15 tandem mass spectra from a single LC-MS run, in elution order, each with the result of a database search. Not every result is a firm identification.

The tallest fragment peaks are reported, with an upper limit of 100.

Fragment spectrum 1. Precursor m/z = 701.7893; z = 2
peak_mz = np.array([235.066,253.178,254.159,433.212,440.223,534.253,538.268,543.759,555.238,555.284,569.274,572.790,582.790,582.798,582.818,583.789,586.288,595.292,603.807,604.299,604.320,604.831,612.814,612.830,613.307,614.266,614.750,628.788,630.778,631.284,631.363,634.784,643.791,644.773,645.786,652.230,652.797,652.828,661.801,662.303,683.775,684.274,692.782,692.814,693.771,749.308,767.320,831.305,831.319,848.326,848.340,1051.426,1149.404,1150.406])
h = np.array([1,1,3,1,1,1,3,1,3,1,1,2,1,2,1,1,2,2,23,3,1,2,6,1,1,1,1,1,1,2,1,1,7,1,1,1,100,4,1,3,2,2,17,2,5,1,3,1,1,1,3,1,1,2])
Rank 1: RPNTS(ph)PDRGS(ph)R
Match probability: 80%
Close rivals: RPNT(ph)SPDRGS(ph)R 10%
These differ only in where the modification sits.
Organism: Homo sapiens
Peaks accounted for, taking the likeliest candidate:
  555.238 y4+
  767.320 y6+ +PD
  1149.404 y9+ +NTS(ph)
  254.159 b2+ +RP
  848.326 b7+
  749.308 y6-H2O+
  1051.426 y9-H3PO4+
  538.268 b5-H3PO4+
  831.305 b7-NH3+
  652.797 parent-H3PO4++
  692.782 parent-H2O++
  1150.406 y9+ 13C

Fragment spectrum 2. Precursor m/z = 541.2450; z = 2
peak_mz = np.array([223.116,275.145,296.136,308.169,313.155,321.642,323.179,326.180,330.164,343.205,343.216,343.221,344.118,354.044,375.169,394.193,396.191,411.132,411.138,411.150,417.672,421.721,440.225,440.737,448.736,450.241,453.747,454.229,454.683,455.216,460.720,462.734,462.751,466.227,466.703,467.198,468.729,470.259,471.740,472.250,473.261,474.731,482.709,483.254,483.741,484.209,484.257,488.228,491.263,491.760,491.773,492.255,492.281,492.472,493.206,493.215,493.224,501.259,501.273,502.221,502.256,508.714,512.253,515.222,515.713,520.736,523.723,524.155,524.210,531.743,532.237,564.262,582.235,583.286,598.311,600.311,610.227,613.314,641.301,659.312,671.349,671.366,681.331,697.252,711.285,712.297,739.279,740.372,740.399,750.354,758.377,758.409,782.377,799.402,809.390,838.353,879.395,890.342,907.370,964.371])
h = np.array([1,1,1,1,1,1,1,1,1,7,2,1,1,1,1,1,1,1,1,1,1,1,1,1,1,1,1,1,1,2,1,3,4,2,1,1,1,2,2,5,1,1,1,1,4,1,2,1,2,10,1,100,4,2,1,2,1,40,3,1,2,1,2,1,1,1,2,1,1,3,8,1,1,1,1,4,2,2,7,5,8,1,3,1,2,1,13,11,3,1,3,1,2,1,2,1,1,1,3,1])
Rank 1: SRS(ph)AQEPAR
Match probability: 70%
Close rivals: S(ph)RSAQEPAR 30%
These differ only in where the modification sits.
Organism: Homo sapiens
Peaks accounted for, taking the likeliest candidate:
  343.205 y3+ +PAR
  472.250 y4+ +E
  600.311 y5+ +Q
  671.349 y6+ +A
  838.353 y7+ +S(ph)
  411.138 b3+ +SRS(ph)
  610.227 b5+ +AQ
  739.279 b6+ +E
  907.370 b8+ +PA
  326.180 y3-NH3+
  455.216 y4-NH3+
  583.286 y5-NH3+
  740.372 y7-H3PO4+
  448.736 y8-H3PO4++
  512.253 b5-H3PO4+
  641.301 b6-H3PO4+
  809.390 b8-H3PO4+
  890.342 b8-NH3+
  711.285 a6+
  492.255 parent-H3PO4++
  532.237 parent-H2O++

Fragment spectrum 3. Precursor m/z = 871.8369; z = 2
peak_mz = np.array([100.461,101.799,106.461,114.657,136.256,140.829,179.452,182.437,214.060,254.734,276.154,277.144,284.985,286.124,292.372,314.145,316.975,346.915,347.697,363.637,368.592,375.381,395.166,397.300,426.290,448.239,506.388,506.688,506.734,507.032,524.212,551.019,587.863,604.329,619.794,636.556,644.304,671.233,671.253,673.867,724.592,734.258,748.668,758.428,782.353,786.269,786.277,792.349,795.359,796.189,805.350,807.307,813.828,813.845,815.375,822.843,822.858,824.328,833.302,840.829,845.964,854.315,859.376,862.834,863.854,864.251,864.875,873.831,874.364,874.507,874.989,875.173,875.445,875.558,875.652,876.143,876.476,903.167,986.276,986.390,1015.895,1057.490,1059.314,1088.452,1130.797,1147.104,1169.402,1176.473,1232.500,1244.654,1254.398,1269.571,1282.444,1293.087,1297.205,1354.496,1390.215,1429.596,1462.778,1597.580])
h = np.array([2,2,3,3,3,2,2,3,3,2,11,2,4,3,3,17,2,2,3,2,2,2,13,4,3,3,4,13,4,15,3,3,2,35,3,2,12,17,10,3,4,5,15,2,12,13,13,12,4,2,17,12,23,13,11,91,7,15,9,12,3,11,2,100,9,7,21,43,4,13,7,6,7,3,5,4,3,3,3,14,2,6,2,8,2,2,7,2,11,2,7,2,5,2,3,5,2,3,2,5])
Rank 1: EHQEM(ox)DEGSQS(ph)LEK
Match probability: 50%
Close rivals: EHQEM(ox)DEGS(ph)QSLEK 40%
These differ only in where the modification sits.
Organism: Homo sapiens
Peaks accounted for, taking the likeliest candidate:
  276.154 y2+ +EK
  807.307 y13++
  395.166 b3+ +EHQ
  524.212 b4+ +E
  671.253 b5+ +M(ox)
  786.269 b6+ +D
  734.258 b12++
  1169.402 b10-H2O+
  822.843 parent-H3PO4++
  862.834 parent-H2O++

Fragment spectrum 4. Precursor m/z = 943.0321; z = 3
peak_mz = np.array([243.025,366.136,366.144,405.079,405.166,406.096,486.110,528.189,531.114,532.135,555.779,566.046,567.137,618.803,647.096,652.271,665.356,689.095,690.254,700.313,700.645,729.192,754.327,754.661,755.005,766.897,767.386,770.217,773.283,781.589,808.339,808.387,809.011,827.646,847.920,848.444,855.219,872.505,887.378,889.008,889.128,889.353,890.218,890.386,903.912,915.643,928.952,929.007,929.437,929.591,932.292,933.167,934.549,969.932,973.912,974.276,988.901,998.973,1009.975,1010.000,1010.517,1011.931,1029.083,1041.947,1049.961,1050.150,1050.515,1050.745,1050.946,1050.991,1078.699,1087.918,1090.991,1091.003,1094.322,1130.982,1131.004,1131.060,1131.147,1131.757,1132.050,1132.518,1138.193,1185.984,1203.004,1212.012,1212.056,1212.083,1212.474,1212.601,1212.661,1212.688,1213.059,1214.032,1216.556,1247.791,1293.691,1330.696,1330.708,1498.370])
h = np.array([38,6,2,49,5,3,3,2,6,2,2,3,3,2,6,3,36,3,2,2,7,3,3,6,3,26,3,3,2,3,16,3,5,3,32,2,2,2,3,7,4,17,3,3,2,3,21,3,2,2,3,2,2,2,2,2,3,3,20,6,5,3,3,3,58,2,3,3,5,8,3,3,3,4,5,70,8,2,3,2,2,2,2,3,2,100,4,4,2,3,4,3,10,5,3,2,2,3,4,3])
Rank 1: not identified

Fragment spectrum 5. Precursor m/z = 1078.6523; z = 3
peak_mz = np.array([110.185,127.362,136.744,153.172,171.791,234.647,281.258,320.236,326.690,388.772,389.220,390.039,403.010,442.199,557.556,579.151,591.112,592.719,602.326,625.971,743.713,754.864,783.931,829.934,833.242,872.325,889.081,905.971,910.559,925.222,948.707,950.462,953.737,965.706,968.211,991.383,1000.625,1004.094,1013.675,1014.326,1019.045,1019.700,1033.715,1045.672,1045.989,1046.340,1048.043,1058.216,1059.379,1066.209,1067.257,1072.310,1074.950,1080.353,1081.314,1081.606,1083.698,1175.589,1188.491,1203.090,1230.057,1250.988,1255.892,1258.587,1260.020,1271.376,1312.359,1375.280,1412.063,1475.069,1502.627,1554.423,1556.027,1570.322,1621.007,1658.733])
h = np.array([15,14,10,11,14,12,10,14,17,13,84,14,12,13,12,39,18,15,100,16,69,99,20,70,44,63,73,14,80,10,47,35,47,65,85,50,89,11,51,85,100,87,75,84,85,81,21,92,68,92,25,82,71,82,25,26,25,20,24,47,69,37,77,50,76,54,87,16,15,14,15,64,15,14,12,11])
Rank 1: unknown

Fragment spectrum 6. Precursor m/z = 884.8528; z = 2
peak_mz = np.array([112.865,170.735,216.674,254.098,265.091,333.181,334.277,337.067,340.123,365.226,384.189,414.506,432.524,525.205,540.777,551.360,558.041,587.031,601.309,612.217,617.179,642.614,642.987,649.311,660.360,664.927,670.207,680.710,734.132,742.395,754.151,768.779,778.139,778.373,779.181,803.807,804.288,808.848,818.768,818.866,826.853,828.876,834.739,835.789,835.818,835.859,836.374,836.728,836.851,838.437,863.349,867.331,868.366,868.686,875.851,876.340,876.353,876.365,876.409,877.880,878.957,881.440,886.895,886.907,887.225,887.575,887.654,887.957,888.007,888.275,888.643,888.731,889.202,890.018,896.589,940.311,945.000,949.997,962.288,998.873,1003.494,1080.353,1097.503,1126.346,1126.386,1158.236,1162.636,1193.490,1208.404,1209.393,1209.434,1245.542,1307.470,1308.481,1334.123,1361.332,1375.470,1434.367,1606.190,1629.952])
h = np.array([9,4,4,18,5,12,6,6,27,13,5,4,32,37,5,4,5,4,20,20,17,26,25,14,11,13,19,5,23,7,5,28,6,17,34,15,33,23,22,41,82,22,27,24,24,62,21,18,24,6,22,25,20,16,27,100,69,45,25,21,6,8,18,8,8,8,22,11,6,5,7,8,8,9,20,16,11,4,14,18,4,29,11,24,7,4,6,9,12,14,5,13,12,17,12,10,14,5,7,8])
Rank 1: DHSS(ph)QSEEEVVEGEK
Match probability: 75%
Close rivals: DHSSQS(ph)EEEVVEGEK 10%
These differ only in where the modification sits.
Organism: Homo sapiens
Peaks accounted for, taking the likeliest candidate:
  333.181 y3+ +GEK
  660.360 y6+ +VVE
  340.123 b3+ +DHS
  1208.404 b10+
  1307.470 b11+ +V
  1245.542 y11-NH3+
  962.288 b8-H2O+
  835.859 parent-H3PO4++
  875.851 parent-H2O++
  876.340 parent-NH3++
  1308.481 b11+ 13C

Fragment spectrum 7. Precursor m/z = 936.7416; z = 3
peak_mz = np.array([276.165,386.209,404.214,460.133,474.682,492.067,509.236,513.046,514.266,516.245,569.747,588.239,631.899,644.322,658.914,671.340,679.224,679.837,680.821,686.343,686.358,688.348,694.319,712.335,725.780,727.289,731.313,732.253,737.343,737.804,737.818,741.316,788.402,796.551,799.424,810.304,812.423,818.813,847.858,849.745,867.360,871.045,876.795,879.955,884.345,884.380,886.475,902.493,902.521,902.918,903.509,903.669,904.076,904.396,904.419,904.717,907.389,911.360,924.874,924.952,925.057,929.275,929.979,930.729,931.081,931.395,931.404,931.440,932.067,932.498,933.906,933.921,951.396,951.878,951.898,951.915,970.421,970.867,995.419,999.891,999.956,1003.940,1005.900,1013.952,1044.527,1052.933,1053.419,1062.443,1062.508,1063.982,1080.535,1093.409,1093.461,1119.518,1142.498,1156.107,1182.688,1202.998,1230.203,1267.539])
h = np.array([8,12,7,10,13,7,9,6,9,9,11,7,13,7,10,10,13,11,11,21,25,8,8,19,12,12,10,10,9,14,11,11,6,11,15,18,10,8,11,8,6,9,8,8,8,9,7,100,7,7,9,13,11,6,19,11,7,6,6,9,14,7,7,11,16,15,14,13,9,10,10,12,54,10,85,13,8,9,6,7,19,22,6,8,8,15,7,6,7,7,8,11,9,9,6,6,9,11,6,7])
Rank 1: AAKEDS(ph)QPGEQNDQGETGSLPGQQEK
Match probability: 90%
Backbone bonds with an ion: 10 of 25
Organism: Homo sapiens
Peaks accounted for:
  404.214 y3+ +QEK
  686.343 y6+ +PGQ
  799.424 y7+ +L
  886.475 y8+ +S
  1044.527 y10+ +TG
  679.837 y13++ +QGE
  737.343 y14++ +D
  999.956 y19++
  1063.982 y20++ +Q
  810.304 b7+
  1093.409 b10+ +PGE
  725.780 b13++ +QND
  1202.998 b23++
  386.209 y3-H2O+
  514.266 y4-H2O+
  712.335 b7-H3PO4+
  884.380 b17-H3PO4++
  1052.933 b20-H2O++
  1053.419 b20-NH3++
  904.076 parent-H3PO4+++
  930.729 parent-H2O+++

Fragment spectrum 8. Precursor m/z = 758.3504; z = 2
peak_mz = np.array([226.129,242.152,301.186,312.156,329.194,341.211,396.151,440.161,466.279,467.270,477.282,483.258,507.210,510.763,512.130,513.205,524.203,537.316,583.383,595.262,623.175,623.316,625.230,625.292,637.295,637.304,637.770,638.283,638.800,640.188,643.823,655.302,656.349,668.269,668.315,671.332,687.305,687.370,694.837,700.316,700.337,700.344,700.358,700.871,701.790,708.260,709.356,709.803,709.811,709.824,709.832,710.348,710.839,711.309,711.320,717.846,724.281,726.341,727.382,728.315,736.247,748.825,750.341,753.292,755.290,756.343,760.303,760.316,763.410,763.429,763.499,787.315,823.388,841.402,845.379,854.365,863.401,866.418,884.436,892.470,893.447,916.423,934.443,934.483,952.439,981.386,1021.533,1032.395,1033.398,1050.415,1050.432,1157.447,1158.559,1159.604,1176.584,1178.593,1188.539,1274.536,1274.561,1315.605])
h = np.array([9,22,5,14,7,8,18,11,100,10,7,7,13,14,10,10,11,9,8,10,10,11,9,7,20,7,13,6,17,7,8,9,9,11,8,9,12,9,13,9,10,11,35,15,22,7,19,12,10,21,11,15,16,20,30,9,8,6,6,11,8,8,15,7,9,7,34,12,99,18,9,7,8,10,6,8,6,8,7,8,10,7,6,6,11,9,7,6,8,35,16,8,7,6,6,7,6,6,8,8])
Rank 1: LQSS(ph)QEPEAPPPR
Match probability: 60%
Close rivals: LQS(ph)SQEPEAPPPR 40%
These differ only in where the modification sits.
Organism: Homo sapiens
Peaks accounted for, taking the likeliest candidate:
  466.279 y4+
  537.316 y5+ +A
  763.410 y7+ +PE
  892.470 y8+ +E
  510.763 y9++ +Q
  1274.536 y11+ +SS(ph)
  637.770 y11++
  701.790 y12++ +Q
  242.152 b2+ +LQ
  753.292 b6+
  1050.415 b9+ +PEA
  1176.584 y11-H3PO4+
  312.156 b3-NH3+
  655.302 b6-H3PO4+
  736.247 b6-NH3+
  952.439 b9-H3PO4+
  1032.395 b9-H2O+
  1033.398 b9-NH3+
  301.186 a3+
  709.356 parent-H3PO4++

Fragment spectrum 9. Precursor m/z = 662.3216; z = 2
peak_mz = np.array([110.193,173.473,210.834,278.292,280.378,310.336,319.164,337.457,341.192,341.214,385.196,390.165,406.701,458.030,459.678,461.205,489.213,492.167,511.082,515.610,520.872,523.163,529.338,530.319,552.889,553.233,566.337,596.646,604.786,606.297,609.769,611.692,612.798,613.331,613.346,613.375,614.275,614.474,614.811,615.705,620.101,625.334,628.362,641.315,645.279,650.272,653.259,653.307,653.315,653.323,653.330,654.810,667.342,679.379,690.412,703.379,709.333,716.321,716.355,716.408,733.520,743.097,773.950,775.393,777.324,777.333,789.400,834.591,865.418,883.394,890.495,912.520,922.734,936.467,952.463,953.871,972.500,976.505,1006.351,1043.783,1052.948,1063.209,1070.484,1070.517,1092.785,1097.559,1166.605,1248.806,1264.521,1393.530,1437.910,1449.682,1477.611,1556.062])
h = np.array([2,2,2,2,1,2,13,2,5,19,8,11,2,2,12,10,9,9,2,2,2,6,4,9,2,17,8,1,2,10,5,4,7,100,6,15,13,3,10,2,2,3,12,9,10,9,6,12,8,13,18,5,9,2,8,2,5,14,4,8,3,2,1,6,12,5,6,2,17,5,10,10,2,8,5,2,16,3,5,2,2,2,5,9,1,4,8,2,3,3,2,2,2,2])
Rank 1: RPSS(ph)TSVPLGDK
Match probability: 40%
Close rivals: RPSSTS(ph)VPLGDK 25%; RPSST(ph)SVPLGDK 15%
These differ only in where the modification sits.
Organism: Homo sapiens
Peaks accounted for, taking the likeliest candidate:
  319.164 y3+ +GDK
  628.362 y6+ +VPL
  1070.484 y10+
  341.192 b3+ +RPS
  972.500 y10-H3PO4+
  777.333 b7-H2O+
  613.331 parent-H3PO4++
  653.315 parent-H2O++

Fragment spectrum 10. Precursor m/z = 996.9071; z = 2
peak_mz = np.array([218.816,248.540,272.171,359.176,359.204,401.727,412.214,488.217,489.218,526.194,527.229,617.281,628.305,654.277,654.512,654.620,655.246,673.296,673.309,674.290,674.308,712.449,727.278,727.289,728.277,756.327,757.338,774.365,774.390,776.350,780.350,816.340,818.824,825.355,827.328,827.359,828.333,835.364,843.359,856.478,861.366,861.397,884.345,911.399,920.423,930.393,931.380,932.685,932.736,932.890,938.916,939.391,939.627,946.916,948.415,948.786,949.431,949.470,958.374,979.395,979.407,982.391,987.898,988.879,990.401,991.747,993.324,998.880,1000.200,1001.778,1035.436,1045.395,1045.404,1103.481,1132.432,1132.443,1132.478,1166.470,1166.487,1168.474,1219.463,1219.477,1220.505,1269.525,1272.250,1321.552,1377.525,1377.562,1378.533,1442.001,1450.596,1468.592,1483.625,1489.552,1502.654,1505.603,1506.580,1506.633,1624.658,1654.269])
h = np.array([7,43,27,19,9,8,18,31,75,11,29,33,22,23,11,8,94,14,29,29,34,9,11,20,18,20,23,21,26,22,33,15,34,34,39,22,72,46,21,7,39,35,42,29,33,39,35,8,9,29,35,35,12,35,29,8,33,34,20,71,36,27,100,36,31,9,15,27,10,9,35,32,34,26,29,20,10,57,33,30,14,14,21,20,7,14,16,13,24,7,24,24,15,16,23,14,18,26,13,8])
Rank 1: GAVMEQGTSSSMTAES(ph)SPR
Match probability: 65%
Close rivals: GAVMEQGTSSSMTAESS(ph)PR 35%
These differ only in where the modification sits.
Organism: Homo sapiens
Peaks accounted for, taking the likeliest candidate:
  272.171 y2+ +PR
  359.204 y3+ +S
  526.194 y4+ +S(ph)
  655.246 y5+ +E
  827.328 y7+ +TA
  958.374 y8+ +M
  1045.404 y9+ +S
  1132.432 y10+ +S
  1219.463 y11+ +S
  1377.525 y13+ +GT
  1505.603 y14+ +Q
  932.890 y17++ +VME
  359.176 b4+
  488.217 b5+ +E
  673.296 b7+ +QG
  861.366 b9+ +TS
  948.415 b10+ +S
  1035.436 b11+ +S
  1166.487 b12+ +M
  628.305 y6-H3PO4+
  756.327 b8-H2O+
  843.359 b9-H2O+
  930.393 b10-H2O+
  931.380 b10-NH3+
  1321.552 b14-NH3+
  1450.596 b15-NH3+
  987.898 parent-H2O++
  1378.533 y13+ 13C

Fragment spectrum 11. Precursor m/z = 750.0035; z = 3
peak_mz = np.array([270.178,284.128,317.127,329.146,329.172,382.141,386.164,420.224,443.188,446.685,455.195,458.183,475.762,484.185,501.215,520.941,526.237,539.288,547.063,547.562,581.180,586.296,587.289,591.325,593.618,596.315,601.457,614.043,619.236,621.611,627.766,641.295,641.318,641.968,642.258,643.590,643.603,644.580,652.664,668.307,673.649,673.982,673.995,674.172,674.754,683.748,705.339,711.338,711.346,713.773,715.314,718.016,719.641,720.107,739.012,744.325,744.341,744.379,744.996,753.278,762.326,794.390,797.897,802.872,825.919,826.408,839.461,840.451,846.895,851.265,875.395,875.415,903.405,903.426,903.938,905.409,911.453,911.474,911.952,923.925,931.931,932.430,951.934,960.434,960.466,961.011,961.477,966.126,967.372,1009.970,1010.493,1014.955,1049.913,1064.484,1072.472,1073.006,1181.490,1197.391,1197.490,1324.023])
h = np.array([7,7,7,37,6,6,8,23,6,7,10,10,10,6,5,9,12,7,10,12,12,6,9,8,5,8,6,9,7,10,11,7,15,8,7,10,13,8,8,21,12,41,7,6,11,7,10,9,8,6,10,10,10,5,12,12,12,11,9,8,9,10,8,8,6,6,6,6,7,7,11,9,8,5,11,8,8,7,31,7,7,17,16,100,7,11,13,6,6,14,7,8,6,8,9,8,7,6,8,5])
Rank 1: NDVGGGGSES(ph)QELVPRPGGNNK
Match probability: 70%
Close rivals: NDVGGGGS(ph)ESQELVPRPGGNNK 20%
These differ only in where the modification sits.
Organism: Homo sapiens
Peaks accounted for, taking the likeliest candidate:
  586.296 y6+
  839.461 y8+ +PR
  420.224 y8++
  802.872 y14++
  903.405 y17++ +GGS
  931.931 y18++ +G
  960.434 y19++ +G
  1009.970 y20++ +V
  673.649 y20+++
  329.146 b3+ +NDV
  386.164 b4+ +G
  443.188 b5+ +G
  1197.391 b12+
  825.919 y16-H3PO4++
  911.453 y19-H3PO4++
  951.934 y19-NH3++
  744.325 parent-NH3+++

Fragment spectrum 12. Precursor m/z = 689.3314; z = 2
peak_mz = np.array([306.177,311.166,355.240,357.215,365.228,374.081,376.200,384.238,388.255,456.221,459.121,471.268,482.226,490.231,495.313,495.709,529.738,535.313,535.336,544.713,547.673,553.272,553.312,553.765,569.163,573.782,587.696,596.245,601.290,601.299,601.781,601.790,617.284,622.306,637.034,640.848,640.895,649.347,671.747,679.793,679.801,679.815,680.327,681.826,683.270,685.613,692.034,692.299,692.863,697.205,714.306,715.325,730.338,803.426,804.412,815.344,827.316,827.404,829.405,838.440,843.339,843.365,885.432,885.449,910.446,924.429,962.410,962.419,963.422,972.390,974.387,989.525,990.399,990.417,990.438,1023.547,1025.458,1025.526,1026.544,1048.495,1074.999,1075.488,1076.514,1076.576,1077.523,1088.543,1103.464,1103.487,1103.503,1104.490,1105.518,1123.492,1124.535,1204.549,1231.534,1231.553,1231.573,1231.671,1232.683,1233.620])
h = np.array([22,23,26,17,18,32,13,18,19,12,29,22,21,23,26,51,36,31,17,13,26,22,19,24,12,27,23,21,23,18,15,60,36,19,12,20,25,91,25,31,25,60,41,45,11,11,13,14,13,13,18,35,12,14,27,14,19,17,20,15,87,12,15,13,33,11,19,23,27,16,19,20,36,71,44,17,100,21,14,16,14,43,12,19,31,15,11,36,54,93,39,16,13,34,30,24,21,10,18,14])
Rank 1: RVQSY(ph)EFLQK
Match probability: 99%
Backbone bonds with an ion: 7 of 9
Organism: Homo sapiens
Peaks accounted for:
  388.255 y3+ +LQK
  384.238 b3+ +RVQ
  471.268 b4+ +S
  714.306 b5+ +Y(ph)
  843.339 b6+ +E
  990.417 b7+ +F
  495.709 b7++
  1103.487 b8+ +L
  1231.553 b9+ +Q
  1104.490 y8-H2O+
  1204.549 y9-NH3+
  972.390 b7-H2O+
  815.344 a6+
  962.419 a7+
  680.327 parent-H2O++
  963.422 a7+ 13C

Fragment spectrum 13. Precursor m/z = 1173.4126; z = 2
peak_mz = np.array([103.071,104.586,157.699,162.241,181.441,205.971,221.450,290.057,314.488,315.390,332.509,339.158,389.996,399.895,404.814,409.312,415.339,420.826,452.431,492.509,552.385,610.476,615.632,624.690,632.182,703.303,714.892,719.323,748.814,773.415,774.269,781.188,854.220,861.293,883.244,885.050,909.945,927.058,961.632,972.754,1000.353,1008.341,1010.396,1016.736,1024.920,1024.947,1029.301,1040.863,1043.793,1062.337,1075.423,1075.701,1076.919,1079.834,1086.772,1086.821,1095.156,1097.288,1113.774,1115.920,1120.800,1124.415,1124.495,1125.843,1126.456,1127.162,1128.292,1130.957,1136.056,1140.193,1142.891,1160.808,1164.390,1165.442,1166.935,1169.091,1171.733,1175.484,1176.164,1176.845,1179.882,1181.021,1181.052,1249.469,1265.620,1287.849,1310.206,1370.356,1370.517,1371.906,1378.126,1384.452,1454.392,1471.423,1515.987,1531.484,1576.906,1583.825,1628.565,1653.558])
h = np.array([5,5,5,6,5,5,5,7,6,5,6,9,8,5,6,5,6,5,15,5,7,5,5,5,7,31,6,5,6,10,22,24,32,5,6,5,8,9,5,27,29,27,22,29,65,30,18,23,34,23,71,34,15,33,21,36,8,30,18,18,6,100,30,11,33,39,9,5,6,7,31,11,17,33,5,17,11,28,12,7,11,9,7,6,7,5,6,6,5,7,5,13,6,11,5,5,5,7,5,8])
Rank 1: no reliable match

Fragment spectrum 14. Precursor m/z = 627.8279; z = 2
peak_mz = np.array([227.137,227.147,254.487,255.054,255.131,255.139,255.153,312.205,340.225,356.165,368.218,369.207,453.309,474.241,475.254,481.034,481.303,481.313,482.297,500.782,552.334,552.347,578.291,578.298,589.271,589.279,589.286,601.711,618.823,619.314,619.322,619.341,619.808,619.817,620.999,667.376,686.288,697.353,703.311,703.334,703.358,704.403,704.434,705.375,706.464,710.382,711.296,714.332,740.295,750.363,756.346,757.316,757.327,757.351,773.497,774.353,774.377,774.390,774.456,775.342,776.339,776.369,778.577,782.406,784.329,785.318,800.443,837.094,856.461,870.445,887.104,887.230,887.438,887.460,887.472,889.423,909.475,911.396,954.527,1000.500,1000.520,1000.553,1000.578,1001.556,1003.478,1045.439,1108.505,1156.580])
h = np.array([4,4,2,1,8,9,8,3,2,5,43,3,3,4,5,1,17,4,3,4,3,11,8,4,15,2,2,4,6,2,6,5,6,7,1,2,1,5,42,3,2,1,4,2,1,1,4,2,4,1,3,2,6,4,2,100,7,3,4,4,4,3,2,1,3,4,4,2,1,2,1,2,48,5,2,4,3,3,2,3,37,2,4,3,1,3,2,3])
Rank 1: not identified

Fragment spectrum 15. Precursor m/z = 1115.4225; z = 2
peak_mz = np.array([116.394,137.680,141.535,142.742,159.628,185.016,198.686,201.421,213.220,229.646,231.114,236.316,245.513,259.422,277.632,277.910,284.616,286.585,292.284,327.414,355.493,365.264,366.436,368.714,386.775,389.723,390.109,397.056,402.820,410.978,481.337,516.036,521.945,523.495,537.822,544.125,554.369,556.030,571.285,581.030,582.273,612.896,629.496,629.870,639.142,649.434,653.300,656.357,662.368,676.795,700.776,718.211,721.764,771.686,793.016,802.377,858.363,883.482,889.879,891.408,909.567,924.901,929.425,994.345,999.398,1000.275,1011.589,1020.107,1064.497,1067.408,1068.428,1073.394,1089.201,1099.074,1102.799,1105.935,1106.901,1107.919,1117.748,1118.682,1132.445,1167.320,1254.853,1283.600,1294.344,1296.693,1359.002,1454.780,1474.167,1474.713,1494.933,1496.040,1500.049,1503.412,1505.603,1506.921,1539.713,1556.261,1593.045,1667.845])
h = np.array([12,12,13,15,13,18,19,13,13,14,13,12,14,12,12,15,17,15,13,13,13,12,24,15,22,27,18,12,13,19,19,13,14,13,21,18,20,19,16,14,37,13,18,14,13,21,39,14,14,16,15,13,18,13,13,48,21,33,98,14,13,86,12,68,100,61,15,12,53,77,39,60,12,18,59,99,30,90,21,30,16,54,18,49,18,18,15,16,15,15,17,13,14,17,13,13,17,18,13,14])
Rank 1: no peptide assigned

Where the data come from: Source organism: Homo sapiens. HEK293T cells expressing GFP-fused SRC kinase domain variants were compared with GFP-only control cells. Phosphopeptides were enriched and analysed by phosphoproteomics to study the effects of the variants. Sample details: strain: HEK293T; material: cell lysate; extract: TiO2 phosphopeptide enrichment. Digestion: trypsin.